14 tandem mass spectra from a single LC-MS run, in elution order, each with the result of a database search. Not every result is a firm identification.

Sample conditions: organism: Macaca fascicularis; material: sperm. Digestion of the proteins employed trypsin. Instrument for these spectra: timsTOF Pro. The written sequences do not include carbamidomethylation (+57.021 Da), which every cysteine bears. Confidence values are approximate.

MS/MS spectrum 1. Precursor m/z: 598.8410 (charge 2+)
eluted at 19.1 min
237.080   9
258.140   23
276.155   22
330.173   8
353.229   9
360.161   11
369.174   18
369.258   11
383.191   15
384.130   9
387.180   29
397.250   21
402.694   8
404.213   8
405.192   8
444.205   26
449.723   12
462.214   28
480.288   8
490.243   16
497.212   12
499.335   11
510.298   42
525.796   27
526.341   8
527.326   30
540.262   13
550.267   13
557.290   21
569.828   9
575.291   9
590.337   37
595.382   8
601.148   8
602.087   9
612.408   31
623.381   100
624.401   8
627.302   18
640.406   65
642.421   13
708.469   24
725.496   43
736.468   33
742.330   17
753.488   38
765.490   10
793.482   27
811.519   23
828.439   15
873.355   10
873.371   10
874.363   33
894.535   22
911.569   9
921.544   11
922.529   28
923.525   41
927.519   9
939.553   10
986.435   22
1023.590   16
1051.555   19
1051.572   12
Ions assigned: {"y2": 258.140, "y3-H2O": 369.174, "b3": 369.258, "y3": 387.180, "b8-NH3²⁺": 397.250, "y4": 444.205, "b5-NH3": 510.298, "b10²⁺": 525.796, "b5": 527.326, "y5-NH3": 540.262, "y5": 557.290, "p-NH3²⁺": 590.337, "b6-NH3": 623.381, "b6": 640.406, "a7": 725.496, "b7-NH3": 736.468, "b7": 753.488, "b8-NH3": 793.482, "y8": 828.439, "b9-H2O": 921.544, "b9-NH3": 922.529, "y9": 927.519, "b9": 939.553}
Proposed peptide: RLVSALIGEE[-18.0106]K (low, 55%); alternatively RLVSALIGE[-18.0106]EK (very low, 30%)
The doubt is over which residue is modified.

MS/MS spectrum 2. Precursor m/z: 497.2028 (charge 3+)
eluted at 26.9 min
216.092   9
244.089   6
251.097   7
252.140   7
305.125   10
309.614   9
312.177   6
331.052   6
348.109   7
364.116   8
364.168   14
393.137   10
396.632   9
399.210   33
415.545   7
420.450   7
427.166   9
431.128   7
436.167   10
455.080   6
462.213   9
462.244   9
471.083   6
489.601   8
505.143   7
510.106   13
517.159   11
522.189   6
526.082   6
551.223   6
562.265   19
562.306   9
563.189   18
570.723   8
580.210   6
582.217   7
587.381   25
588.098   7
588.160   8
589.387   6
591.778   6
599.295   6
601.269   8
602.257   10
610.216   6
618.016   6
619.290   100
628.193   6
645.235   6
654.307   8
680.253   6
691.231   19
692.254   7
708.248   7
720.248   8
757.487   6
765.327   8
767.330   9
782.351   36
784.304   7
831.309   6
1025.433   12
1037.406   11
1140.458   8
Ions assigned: {"y2": 312.177, "internal YDN": 393.137, "y3": 399.210, "y4": 562.265, "y5-H2O": 601.269, "y5-NH3": 602.257, "y5": 619.290, "b5-NH3": 691.231, "b5": 708.248, "y6-NH3": 765.327, "y6": 782.351, "y8": 1025.433, "y9": 1140.458}
Proposed peptide: WYDNEYGYSHR (high, 99%)
Specificity: one end was not made by the enzyme; Residues the ladder does not order: W1-Y2, N4-E5, H10-R11

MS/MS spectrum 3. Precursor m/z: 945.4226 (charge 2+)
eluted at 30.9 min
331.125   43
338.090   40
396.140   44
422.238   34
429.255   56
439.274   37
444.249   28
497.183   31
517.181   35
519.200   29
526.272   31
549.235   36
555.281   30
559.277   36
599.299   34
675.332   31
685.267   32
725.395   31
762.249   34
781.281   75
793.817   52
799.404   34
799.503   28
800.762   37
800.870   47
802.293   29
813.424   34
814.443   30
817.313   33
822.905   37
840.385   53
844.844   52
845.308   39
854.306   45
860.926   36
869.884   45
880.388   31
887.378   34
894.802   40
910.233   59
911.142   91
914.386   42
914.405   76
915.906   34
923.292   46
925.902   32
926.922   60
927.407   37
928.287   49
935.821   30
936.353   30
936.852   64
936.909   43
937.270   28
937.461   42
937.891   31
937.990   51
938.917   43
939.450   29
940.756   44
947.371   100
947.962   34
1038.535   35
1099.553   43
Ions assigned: {"y11-H2O²⁺": 675.332, "b6": 781.281, "y6": 813.424, "p-NH3²⁺": 936.909, "y8": 1038.535}
Proposed peptide: SCFQEEAPQPHYQLR (low, 40%)

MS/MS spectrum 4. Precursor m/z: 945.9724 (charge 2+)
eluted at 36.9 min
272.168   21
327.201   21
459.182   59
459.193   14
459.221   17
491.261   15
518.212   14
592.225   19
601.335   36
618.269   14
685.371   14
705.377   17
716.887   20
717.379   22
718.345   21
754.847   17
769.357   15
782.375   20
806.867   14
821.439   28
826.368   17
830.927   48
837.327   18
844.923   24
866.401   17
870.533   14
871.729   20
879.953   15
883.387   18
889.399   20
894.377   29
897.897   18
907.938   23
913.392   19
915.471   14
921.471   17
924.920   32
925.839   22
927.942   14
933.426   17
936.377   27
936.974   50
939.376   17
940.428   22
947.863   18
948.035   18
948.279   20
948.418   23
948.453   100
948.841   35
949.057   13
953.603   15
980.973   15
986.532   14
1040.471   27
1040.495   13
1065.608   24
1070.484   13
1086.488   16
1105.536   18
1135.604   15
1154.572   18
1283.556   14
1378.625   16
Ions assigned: no ion series assigned
Proposed peptide: not identified

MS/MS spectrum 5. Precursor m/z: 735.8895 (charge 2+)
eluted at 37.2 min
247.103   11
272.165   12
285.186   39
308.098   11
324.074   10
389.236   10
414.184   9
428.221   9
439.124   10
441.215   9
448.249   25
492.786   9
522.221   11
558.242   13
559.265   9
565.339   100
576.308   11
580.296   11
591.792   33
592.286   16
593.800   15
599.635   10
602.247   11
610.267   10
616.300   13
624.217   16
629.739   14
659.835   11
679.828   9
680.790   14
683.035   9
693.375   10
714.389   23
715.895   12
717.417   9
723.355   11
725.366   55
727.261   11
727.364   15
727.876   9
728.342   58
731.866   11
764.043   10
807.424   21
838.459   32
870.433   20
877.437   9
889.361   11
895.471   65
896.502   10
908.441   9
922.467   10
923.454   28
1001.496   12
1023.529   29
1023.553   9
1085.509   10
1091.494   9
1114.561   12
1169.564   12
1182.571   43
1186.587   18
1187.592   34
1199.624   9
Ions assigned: {"y2": 272.165, "b2": 285.186, "b3": 448.249, "y5": 565.339, "b4": 576.308, "b10-NH3²⁺": 591.792, "y10²⁺": 593.800, "b5-NH3": 616.300, "y6": 725.366, "y7": 838.459, "y8": 895.471, "y9": 1023.529, "y10-NH3": 1169.564, "b10-NH3": 1182.571, "y10": 1186.587, "b10": 1199.624}
Proposed peptide: LK[+43.0058]YQGLCPPVPR (fairly high, 90%)
Residues the ladder does not order: L1-K2, P8-V10, P11-R12

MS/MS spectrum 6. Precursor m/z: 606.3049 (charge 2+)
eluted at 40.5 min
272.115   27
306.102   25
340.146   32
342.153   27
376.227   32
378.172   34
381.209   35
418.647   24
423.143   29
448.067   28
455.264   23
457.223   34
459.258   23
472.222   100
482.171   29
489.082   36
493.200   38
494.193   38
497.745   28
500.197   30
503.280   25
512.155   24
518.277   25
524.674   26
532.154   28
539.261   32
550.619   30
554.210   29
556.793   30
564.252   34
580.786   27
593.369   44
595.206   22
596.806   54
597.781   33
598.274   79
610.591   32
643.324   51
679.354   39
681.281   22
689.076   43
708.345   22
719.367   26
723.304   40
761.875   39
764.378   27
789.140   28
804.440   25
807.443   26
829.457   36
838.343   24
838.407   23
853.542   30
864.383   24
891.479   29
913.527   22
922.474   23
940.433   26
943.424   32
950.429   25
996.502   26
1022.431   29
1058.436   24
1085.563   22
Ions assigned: {"y3": 381.209, "y5": 593.369, "y8": 922.474}
Proposed peptide: TSTDVDIVFSK (low, 40%)

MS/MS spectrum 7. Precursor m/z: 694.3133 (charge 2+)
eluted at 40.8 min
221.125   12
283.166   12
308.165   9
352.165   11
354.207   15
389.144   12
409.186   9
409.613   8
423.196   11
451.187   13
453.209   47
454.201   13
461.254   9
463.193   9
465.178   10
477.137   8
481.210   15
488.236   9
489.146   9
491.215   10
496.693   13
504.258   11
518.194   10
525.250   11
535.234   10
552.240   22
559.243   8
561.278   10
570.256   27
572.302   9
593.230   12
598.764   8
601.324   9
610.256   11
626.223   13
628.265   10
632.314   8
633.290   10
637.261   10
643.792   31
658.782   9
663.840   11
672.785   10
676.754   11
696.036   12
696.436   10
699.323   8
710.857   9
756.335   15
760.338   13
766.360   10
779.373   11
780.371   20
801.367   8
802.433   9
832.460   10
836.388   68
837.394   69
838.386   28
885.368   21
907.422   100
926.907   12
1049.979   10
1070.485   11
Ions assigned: {"a2": 221.125, "y3-H2O": 354.207, "internal EMQ": 389.144, "a4": 453.209, "b4-H2O": 463.193, "internal GFEM": 465.178, "b4": 481.210, "b5": 552.240, "y10²⁺": 570.256, "y11²⁺": 643.792, "b7": 756.335, "y6": 779.373, "y7": 836.388, "y7 M+1": 837.394, "b8": 885.368, "y8": 907.422, "y9": 1070.485}
Proposed peptide: TFS[-18.0106]YAGFEMQPK (fairly high, 85%)
Residues the ladder does not order: M9-K12

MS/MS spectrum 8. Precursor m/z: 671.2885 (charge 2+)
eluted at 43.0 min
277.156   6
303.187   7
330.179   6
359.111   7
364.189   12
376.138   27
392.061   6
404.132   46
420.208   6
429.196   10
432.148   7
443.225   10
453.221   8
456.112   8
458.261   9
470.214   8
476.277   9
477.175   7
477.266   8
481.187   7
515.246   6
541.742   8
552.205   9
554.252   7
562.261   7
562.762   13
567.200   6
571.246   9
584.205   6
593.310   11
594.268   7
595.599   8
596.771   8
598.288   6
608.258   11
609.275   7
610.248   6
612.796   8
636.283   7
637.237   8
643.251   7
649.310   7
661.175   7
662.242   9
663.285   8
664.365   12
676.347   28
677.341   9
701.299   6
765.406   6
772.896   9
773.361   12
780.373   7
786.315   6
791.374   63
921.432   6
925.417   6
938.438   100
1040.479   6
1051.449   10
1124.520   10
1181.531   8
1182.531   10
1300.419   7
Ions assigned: {"a3": 376.138, "b3": 404.132, "internal DAEL": 429.196, "y4-H2O": 458.261, "y9-NH3²⁺": 554.252, "y9²⁺": 562.762, "y6": 676.347, "y7-H2O": 773.361, "y7": 791.374, "y8": 938.438, "y9": 1124.520, "y10": 1181.531, "y10 M+1": 1182.531}
Proposed peptide: CGWFDAELSEK (high, 99%)
Specificity: one end was not made by the enzyme; Residues the ladder does not order: A6-K11

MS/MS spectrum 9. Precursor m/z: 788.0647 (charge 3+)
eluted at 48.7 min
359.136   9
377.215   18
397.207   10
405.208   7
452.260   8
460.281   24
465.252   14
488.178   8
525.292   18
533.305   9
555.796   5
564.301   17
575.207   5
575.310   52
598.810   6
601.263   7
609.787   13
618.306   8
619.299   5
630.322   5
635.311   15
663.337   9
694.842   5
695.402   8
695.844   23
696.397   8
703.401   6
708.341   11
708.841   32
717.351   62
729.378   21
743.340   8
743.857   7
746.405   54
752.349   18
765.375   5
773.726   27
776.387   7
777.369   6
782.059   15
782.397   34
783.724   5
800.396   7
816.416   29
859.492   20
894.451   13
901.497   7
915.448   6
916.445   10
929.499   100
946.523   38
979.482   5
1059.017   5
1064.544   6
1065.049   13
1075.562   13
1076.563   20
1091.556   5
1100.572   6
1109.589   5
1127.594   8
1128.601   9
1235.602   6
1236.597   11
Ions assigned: {"internal PTC": 359.136, "a4": 377.215, "b4": 405.208, "y4": 460.281, "b9²⁺": 465.252, "internal PTCE": 488.178, "b5": 533.305, "b11-NH3²⁺": 555.796, "b11²⁺": 564.301, "internal PTCES": 575.207, "y5": 575.310, "y10-NH3²⁺": 609.787, "y10²⁺": 618.306, "b12-H2O²⁺": 635.311, "y12-H2O²⁺": 708.341, "b13²⁺": 708.841, "y12²⁺": 717.351, "y6-NH3": 729.378, "b14-H2O²⁺": 743.340, "y6": 746.405, "b14²⁺": 752.349, "y13-NH3²⁺": 765.375, "p-H2O³⁺": 782.059, "p-NH3³⁺": 782.397, "b15-NH3²⁺": 800.396, "b8": 816.416, "y7": 859.492, "b16²⁺": 894.451, "y16²⁺": 915.448, "b9": 929.499, "y8": 946.523, "y17²⁺": 979.482, "b19²⁺": 1059.017, "y19²⁺": 1064.544, "y19²⁺ M+1": 1065.049, "y9": 1075.562, "y20-NH3²⁺": 1091.556, "b11-H2O": 1109.589, "b11": 1127.594, "b11 M+1": 1128.601, "y10": 1235.602}
Proposed peptide: YAGLKPGELPTCESLK[+43.0058]DTIAR (fairly high, 90%)
Residues the ladder does not order: Y1-A2, G3-L4, P6-E8, P10-T11, T18-I19, A20-R21

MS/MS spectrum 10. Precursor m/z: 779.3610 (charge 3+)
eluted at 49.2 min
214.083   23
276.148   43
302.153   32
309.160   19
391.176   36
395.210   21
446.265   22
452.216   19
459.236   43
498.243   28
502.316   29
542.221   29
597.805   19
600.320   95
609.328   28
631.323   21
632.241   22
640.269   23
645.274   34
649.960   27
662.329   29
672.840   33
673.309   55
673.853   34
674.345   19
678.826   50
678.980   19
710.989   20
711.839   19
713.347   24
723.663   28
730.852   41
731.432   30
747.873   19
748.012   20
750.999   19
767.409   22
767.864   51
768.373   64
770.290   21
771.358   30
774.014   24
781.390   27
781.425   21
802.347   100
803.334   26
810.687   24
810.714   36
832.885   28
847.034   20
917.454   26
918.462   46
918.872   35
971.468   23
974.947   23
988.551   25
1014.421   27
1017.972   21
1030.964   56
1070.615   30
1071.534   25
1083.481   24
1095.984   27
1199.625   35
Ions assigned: {"y2": 276.148, "b3": 302.153, "y7²⁺": 459.236, "y4": 502.316, "y5-NH3": 600.320, "b6": 673.309, "y16³⁺": 678.980, "y12²⁺": 767.864, "y12²⁺ M+1": 768.373, "b7": 802.347, "y7": 917.454, "b9": 1014.421, "y16²⁺": 1017.972, "b17²⁺": 1030.964, "y17²⁺": 1083.481}
Proposed peptide: VAMSHFEPN[+0.9840]EYIHYDLLEK (low, 55%)

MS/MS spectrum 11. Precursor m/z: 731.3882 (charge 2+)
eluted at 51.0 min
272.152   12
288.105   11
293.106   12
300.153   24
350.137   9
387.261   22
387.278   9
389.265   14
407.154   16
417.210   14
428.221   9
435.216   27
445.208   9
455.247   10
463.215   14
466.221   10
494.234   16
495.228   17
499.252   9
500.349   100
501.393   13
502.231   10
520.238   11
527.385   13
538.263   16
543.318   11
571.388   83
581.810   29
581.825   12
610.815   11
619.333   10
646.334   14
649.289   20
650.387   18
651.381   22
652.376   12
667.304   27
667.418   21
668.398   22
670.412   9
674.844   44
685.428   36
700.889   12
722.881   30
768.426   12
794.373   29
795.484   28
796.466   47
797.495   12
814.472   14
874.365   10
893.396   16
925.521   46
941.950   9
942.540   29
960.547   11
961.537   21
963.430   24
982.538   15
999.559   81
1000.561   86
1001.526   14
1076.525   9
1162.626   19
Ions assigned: no ion series assigned
Proposed peptide: unidentified

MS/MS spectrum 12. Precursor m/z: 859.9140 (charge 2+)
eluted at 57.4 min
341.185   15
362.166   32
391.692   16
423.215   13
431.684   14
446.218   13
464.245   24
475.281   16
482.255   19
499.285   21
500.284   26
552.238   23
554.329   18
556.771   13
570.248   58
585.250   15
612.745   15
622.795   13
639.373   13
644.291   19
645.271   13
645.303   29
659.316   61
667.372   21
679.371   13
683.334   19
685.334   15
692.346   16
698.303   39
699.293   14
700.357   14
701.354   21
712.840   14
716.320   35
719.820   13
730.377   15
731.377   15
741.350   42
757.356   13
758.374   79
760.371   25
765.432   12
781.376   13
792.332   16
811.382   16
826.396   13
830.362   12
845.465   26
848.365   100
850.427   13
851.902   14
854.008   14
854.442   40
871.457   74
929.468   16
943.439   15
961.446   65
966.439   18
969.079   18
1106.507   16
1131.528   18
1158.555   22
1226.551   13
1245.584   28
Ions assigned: {"y4": 362.166, "b5-NH3": 482.255, "b5": 499.285, "b6": 659.316, "y8-H2O": 716.320, "b7-NH3": 741.350, "b7": 758.374, "y10-H2O": 830.362, "y10": 848.365, "b8-NH3": 854.442, "b8": 871.457, "y11-H2O": 943.439, "y11": 961.446, "b13-H2O": 1226.551}
Proposed peptide: GITNLCVIGGDGSLTGAN (fairly high, 90%)
Specificity: one end was not made by the enzyme; Residues the ladder does not order: G1-L5, G9-L14, T15-N18

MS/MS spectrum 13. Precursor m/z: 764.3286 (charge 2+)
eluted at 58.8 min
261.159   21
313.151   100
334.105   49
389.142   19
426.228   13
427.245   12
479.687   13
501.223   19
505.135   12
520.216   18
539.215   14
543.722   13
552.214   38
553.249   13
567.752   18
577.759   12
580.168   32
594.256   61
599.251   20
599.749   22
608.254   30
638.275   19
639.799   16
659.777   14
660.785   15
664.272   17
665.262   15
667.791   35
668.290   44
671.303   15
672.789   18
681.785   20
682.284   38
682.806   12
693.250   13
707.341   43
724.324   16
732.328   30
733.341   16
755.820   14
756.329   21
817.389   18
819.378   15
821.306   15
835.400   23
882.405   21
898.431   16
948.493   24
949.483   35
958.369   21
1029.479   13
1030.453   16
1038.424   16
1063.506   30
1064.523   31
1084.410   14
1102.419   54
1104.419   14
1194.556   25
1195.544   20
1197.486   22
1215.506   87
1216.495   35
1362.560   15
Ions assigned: {"internal LF": 261.159, "y2": 313.151, "b3": 334.105, "y3": 426.228, "b8²⁺": 479.687, "b5": 580.168, "b11-H2O²⁺": 599.251, "b11-NH3²⁺": 599.749, "b11²⁺": 608.254, "a6": 665.262, "y11²⁺": 671.303, "b12-H2O²⁺": 672.789, "b12²⁺": 681.785, "b6": 693.250, "y6": 707.341, "p-CH4SO²⁺": 732.328, "p-NH3²⁺": 755.820, "p-NH3²⁺ M+1": 756.329, "y7-H2O": 817.389, "b7": 821.306, "y7": 835.400, "y8": 948.493, "b8": 958.369, "b10-CH4SO": 1038.424, "y9": 1063.506, "b10-H2O": 1084.410, "b10": 1102.419, "y10": 1194.556, "b11-H2O": 1197.486, "b11": 1215.506, "b12": 1362.560}
Proposed peptide: GEM[+15.9949]MDLQHGSLFF (high, 98%)
Specificity: one end was not made by the enzyme; Residues the ladder does not order: G1-E2, G9-S10

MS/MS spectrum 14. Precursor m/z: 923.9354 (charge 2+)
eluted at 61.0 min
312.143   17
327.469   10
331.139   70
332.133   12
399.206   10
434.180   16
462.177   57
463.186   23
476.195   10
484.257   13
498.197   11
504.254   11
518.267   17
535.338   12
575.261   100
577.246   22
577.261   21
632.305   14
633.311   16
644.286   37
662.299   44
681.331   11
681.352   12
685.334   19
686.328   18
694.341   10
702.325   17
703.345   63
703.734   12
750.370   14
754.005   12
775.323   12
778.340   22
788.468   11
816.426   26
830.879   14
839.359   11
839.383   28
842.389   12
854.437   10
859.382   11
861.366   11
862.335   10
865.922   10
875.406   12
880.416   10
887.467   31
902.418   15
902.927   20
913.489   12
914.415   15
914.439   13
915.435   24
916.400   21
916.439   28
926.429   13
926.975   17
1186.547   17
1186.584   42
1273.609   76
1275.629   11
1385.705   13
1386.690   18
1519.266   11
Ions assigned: {"b3": 331.139, "b4": 462.177, "b5": 575.261, "y5": 632.305, "b6-H2O": 644.286, "b6": 662.299, "y6-H2O": 685.334, "y6-NH3": 686.328, "y6": 703.345, "y14-NH3²⁺": 750.370, "y7": 816.426, "b8": 859.382, "y8": 887.467, "p-NH3²⁺": 915.435, "y13": 1385.705}
Proposed peptide: AVCMLSNT[-18.0106]TAIAEAWAR (very low, 35%); alternatively AVCMLSNTT[-18.0106]AIAEAWAR (very low, 35%); alternatively AVCMLS[-18.0106]NTTAIAEAWAR (very low, 20%)
The doubt is over which residue is modified.